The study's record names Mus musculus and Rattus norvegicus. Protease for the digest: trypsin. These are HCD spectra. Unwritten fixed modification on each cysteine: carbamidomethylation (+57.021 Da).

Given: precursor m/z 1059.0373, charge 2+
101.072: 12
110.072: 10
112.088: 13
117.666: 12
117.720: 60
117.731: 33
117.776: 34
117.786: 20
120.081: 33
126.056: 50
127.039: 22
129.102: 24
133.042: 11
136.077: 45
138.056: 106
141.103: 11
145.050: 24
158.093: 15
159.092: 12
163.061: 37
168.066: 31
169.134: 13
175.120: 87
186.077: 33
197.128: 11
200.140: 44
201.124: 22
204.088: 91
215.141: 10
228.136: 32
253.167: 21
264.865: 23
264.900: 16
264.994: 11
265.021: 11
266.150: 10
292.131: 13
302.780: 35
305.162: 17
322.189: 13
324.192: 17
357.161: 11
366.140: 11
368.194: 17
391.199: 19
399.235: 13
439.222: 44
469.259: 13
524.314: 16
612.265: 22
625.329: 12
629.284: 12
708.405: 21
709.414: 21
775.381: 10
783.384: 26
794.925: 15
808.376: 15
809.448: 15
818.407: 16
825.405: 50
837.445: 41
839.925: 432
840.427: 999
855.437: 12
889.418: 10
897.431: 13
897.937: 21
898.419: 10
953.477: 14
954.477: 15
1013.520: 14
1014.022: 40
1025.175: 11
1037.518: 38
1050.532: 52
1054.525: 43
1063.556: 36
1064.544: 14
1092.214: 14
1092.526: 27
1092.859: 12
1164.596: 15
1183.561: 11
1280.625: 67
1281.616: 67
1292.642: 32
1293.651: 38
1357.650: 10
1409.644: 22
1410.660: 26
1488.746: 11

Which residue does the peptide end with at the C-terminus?
R, that is, arginine.

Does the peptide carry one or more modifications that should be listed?
Yes. To be listed: cyclisation to pyroglutamate on the N-terminus.

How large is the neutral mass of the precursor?
Neutral mass: 2116.060 Da; formula: (m/z − 1.00728) × 2.

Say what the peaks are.
175.120 = y1 +R | 322.189 = y2 +F | 469.259 = y3 +F | 629.284 = y4 +C | 825.405 = y6 +PV | 953.477 = y7 +Q | 1054.525 = y8 +T | 1183.561 = y9 +E | 1280.625 = y10 +P | 1409.644 = y11 +E | 783.384 = y12(2+) +R | 839.925 = y13(2+) +I | 897.431 = y14(2+) +D | 324.192 = b3 +[Gln->pyro-Glu]-QLV | 439.222 = b4 +D | 708.405 = b6 +IR | 837.445 = b7 +E | 1063.556 = b9 +PE | 1164.596 = b10 +T | 1292.642 = b11 +Q | 1488.746 = b13 +PV | 158.093 = y1-NH3 | 305.162 = y2-NH3 | 612.265 = y4-NH3 | 808.376 = y6-NH3 | 889.418 = b15-H2O(2+) | 197.128 = a2 | 1050.532 = precursor-NH3(2+) | 357.161 = internal PVC | 399.235 = internal IRE | 101.072 = immonium Q | 112.088 = immonium R-NH3 | 120.081 = immonium F | 133.042 = immonium C(cam) | 897.937 = y14(2+) iso1 | 954.477 = y7 iso1 | 1293.651 = b11 iso1

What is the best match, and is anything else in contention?
[Gln->pyro-Glu]-QLVDIREPETQPVCFFR - 99%

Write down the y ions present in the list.
y1, y2, y3, y4, y6, y7, y8, y9, y10, y11, y12, y13 and y14.

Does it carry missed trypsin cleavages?
n = 1; after R6.

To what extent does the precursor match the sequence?
Compared with the calculated m/z (1059.0279), the error amounts to +8.9 ppm.

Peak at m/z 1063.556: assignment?
It is b9 at m/z 1063.556: the first 9 residues (QLVDIREPE), charge 1+.